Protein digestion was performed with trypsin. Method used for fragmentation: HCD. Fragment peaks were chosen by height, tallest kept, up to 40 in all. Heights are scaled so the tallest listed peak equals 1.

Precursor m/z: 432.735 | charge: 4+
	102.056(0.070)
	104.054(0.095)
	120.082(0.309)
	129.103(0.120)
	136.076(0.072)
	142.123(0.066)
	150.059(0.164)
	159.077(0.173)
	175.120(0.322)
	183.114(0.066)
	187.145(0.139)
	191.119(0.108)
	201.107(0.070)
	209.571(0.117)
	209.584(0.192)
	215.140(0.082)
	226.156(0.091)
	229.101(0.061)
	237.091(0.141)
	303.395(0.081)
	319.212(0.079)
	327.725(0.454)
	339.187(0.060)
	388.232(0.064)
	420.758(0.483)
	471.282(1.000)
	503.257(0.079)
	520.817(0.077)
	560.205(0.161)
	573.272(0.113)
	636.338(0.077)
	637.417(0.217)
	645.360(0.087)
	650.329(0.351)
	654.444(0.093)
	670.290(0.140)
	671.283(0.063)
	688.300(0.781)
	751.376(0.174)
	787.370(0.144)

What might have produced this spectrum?
KPMTDDVTGEPLIRR, probability 0.99

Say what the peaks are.
mz,ion
102.056,imm. E
104.054,imm. M
159.077,TG internal
175.120,y1
201.107,PM-CO internal
226.156,b2
229.101,PM internal
319.212,y5-NH3^2+
327.725,y5^2+
339.187,b3-H2O
420.758,y7^2+
471.282,y8^2+
520.817,y9^2+
560.205,PMTDD internal
573.272,b5
637.417,y5-NH3
654.444,y5
670.290,b6-H2O
688.300,b6
787.370,b7

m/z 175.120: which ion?
The ion observed at m/z 175.120 is y1. It represents the last residue (R), charge 1+.

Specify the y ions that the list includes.
y1, y5, y7, y8 and y9.